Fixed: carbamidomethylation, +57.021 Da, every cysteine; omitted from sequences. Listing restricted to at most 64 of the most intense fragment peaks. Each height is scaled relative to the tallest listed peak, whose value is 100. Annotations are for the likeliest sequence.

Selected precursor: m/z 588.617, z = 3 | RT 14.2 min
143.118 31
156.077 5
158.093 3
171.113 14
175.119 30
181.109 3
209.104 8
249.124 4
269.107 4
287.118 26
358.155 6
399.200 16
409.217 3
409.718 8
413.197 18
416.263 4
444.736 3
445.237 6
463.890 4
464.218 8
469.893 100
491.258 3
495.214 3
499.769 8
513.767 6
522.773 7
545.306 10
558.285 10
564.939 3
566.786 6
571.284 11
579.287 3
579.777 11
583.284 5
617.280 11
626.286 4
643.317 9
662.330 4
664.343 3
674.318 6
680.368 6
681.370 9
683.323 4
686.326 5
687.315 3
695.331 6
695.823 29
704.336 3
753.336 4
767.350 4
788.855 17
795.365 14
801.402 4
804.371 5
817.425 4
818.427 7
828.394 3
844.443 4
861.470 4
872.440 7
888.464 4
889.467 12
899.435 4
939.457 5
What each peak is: 175.119 -> y1, 413.197 -> y6 2+, 704.336 -> y11 2+, 564.939 -> y14 3+, 171.113 -> b2, 939.457 -> b9, 795.365 -> b14 2+, 158.093 -> y1-NH3, 695.331 -> y11-H2O 2+, 695.823 -> y11-NH3 2+, 753.336 -> y12-NH3 2+, 788.855 -> y13-NH3 2+, 143.118 -> a2, 583.284 -> int(PDRVD)
First choice: AVADPDRVDRESYDR - 90%
Mods: none
Chemical formula: C72H114N24O28
Theoretical neutral mass: 1762.8234 Da
Backbone bonds with an ion: 5 of 14
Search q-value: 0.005
Protein match: Hemerythrin-like domain-containing protein (NITINOP_0167, A0A0S4KLA6)
Location: 30-44
Protein's organism: Candidatus Nitrospira
Measured neutral mass: 1762.829 Da

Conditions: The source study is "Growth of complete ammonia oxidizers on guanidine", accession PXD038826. Sample species: Candidatus Nitrospira inopinata. Protein digestion was performed with trypsin. Instrument: Q Exactive HF; fragmentation: HCD.